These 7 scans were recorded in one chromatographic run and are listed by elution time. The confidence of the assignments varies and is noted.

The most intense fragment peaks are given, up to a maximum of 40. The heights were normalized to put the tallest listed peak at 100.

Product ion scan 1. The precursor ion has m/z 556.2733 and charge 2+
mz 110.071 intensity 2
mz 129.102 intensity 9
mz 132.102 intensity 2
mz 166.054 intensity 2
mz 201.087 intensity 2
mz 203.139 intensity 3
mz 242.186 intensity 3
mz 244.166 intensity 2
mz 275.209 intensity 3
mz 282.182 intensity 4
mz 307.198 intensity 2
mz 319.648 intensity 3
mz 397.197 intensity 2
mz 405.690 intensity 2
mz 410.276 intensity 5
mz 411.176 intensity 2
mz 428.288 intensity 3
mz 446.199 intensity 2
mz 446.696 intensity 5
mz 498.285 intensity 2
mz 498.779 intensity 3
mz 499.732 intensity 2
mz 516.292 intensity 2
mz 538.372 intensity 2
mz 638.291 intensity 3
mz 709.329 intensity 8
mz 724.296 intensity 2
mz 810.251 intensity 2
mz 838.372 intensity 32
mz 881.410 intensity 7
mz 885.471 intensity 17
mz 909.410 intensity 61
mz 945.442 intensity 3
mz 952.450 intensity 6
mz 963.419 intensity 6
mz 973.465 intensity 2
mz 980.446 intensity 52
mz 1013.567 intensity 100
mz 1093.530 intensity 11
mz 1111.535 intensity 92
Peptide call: KQEDHAEAAL - 90%
Molecular formula: C46H74N14O18
Calculated mass: 1110.5306 Da
Matched intensity: 60%
Residues the ladder does not order: K1-H5
Matched peaks:
mz 110.071 intensity 2 label H immonium
mz 129.102 intensity 9 label n/a
mz 132.102 intensity 2 label y1
mz 166.054 intensity 2 label n/a
mz 201.087 intensity 2 label n/a
mz 203.139 intensity 3 label y2
mz 242.186 intensity 3 label n/a
mz 244.166 intensity 2 label n/a
mz 275.209 intensity 3 label n/a
mz 282.182 intensity 4 label n/a
mz 307.198 intensity 2 label n/a
mz 319.648 intensity 3 label b5^2
mz 397.197 intensity 2 label n/a
mz 405.690 intensity 2 label n/a
mz 410.276 intensity 5 label n/a
mz 411.176 intensity 2 label b7-NH3^2
mz 428.288 intensity 3 label n/a
mz 446.199 intensity 2 label b8-H2O^2
mz 446.696 intensity 5 label b8-NH3^2
mz 498.285 intensity 2 label n/a
mz 498.779 intensity 3 label n/a
mz 499.732 intensity 2 label n/a
mz 516.292 intensity 2 label n/a
mz 538.372 intensity 2 label n/a
mz 638.291 intensity 3 label b5
mz 709.329 intensity 8 label b6
mz 724.296 intensity 2 label n/a
mz 810.251 intensity 2 label n/a
mz 838.372 intensity 32 label b7
mz 881.410 intensity 7 label a8
mz 885.471 intensity 17 label n/a
mz 909.410 intensity 61 label b8
mz 945.442 intensity 3 label n/a
mz 952.450 intensity 6 label a9
mz 963.419 intensity 6 label b9-NH3
mz 973.465 intensity 2 label n/a
mz 980.446 intensity 52 label b9
mz 1013.567 intensity 100 label n/a
mz 1093.530 intensity 11 label n/a
mz 1111.535 intensity 92 label p

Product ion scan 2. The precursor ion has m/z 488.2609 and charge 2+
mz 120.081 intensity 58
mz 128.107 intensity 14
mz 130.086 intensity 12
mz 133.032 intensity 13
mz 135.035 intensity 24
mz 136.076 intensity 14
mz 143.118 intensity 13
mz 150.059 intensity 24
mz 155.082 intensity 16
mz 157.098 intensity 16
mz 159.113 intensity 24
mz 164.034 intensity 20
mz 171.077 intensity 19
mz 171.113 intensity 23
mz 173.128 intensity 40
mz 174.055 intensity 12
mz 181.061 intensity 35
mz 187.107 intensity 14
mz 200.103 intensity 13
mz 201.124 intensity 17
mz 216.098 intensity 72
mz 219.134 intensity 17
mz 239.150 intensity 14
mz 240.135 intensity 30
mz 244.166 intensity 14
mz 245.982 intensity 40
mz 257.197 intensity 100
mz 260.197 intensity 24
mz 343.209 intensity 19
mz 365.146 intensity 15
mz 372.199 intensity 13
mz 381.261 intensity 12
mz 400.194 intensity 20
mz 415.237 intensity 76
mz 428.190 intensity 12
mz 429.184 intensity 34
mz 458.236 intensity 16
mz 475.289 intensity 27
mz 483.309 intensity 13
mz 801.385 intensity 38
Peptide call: none found

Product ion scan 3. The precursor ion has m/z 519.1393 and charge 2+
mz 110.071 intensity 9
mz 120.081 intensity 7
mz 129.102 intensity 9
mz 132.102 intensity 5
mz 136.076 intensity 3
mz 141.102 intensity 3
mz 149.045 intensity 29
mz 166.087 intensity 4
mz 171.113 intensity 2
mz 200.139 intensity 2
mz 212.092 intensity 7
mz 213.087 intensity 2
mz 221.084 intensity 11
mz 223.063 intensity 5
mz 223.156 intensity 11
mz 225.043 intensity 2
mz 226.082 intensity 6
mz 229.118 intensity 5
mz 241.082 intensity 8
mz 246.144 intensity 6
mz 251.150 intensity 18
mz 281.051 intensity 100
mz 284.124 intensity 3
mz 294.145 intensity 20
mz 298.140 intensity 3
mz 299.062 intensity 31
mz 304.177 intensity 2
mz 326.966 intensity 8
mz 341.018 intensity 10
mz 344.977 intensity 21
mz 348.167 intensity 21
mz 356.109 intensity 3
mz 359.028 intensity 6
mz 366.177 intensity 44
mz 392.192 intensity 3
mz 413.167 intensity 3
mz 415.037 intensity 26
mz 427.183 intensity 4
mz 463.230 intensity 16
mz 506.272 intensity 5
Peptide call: not identified

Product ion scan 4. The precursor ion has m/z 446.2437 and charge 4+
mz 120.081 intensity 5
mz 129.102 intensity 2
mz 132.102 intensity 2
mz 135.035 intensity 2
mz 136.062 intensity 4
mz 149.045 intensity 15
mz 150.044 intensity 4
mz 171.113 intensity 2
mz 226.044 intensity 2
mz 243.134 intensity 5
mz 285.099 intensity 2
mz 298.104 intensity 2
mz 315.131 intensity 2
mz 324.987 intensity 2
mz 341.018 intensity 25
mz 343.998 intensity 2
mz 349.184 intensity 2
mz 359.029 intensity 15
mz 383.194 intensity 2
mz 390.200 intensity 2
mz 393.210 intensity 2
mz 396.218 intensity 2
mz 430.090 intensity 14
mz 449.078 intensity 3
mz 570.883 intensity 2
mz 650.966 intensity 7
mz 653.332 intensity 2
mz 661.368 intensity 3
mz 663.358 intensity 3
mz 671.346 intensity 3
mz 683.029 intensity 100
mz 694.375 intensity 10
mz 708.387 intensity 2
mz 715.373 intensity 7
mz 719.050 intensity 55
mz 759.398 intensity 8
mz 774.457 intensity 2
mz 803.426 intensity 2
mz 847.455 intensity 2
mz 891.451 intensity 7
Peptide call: no confident match

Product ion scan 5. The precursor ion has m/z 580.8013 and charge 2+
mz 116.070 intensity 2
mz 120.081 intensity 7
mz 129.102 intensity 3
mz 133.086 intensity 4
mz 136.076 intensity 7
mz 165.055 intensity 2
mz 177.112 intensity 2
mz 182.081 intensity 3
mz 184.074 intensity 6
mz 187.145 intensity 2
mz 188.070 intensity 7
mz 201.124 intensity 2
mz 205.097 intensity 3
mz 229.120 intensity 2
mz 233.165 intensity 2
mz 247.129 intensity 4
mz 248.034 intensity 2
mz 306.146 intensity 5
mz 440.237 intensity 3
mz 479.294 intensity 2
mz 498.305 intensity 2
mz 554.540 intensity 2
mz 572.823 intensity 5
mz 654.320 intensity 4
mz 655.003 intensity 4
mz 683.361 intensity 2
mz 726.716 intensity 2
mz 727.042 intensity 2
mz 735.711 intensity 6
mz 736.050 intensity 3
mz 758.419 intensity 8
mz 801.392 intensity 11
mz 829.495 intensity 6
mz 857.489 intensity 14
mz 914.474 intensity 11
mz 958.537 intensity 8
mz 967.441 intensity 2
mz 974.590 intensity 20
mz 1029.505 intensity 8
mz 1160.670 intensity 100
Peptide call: no reliable match

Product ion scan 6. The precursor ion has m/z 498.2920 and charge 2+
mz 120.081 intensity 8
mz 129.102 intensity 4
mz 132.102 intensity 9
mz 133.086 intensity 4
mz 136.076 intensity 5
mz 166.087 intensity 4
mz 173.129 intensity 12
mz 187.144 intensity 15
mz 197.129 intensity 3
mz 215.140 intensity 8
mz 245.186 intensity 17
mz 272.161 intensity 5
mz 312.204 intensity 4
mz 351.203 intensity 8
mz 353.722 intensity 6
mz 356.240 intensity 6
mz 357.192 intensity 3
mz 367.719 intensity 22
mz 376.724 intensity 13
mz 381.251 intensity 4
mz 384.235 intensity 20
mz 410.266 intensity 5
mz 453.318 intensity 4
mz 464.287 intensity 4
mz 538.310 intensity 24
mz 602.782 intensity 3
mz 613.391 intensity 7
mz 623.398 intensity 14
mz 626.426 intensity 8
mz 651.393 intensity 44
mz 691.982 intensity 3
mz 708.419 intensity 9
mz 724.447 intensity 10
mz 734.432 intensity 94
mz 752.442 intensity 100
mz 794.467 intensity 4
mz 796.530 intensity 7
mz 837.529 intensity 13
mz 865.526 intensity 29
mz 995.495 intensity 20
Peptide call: no reliable match
A peptide near this m/z would explain some peaks: RNIPGITLL (2+, m/z 498.81): y1 132.102, y2 245.186, b3 384.235, b5 538.310, y6 613.391, b6 651.393, b7 752.442, b8 865.526

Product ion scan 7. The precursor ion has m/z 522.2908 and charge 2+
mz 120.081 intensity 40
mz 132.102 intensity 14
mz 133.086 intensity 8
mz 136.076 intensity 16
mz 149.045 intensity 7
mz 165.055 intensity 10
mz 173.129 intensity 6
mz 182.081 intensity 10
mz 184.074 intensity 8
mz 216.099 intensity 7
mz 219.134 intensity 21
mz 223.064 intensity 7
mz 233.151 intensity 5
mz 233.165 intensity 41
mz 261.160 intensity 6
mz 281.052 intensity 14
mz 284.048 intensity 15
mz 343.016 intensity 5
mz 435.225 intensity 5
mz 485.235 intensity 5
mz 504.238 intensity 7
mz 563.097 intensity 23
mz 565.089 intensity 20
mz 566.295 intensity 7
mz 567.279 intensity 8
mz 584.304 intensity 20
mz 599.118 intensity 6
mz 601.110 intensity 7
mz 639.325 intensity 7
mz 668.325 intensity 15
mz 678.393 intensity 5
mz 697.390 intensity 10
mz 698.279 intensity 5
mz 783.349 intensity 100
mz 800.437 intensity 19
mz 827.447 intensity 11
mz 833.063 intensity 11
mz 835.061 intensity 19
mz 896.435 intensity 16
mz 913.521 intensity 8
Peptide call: QLDQVLQSL - 90%
Molecular formula: C45H78N12O16
Calculated mass: 1042.5659 Da
Matched intensity: 15%
Residues the ladder does not order: Q1-Q4
Matched peaks:
mz 120.081 intensity 40 label n/a
mz 132.102 intensity 14 label y1
mz 133.086 intensity 8 label n/a
mz 136.076 intensity 16 label n/a
mz 149.045 intensity 7 label n/a
mz 165.055 intensity 10 label n/a
mz 173.129 intensity 6 label n/a
mz 182.081 intensity 10 label n/a
mz 184.074 intensity 8 label n/a
mz 216.099 intensity 7 label n/a
mz 219.134 intensity 21 label y2
mz 223.064 intensity 7 label n/a
mz 233.151 intensity 5 label n/a
mz 233.165 intensity 41 label n/a
mz 261.160 intensity 6 label n/a
mz 281.052 intensity 14 label n/a
mz 284.048 intensity 15 label n/a
mz 343.016 intensity 5 label n/a
mz 435.225 intensity 5 label n/a
mz 485.235 intensity 5 label b4
mz 504.238 intensity 7 label n/a
mz 563.097 intensity 23 label n/a
mz 565.089 intensity 20 label n/a
mz 566.295 intensity 7 label b5-H2O
mz 567.279 intensity 8 label b5-NH3
mz 584.304 intensity 20 label b5
mz 599.118 intensity 6 label n/a
mz 601.110 intensity 7 label n/a
mz 639.325 intensity 7 label n/a
mz 668.325 intensity 15 label n/a
mz 678.393 intensity 5 label n/a
mz 697.390 intensity 10 label b6
mz 698.279 intensity 5 label n/a
mz 783.349 intensity 100 label n/a
mz 800.437 intensity 19 label n/a
mz 827.447 intensity 11 label n/a
mz 833.063 intensity 11 label n/a
mz 835.061 intensity 19 label n/a
mz 896.435 intensity 16 label n/a
mz 913.521 intensity 8 label n/a

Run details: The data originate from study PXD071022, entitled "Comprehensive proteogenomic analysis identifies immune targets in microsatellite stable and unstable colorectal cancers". Organism(s): Homo sapiens. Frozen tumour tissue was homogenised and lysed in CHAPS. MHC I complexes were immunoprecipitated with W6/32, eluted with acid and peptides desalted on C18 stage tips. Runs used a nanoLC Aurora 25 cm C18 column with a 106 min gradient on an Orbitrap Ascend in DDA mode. Conditions of this sample: material: primary tumor tissue (colon); clinical group: gastrointestinal stromal tumor; extract: HLA class I peptides (W6/32 immunoprecipitation). Digestion enzyme: none used. Source instrument: Orbitrap Ascend.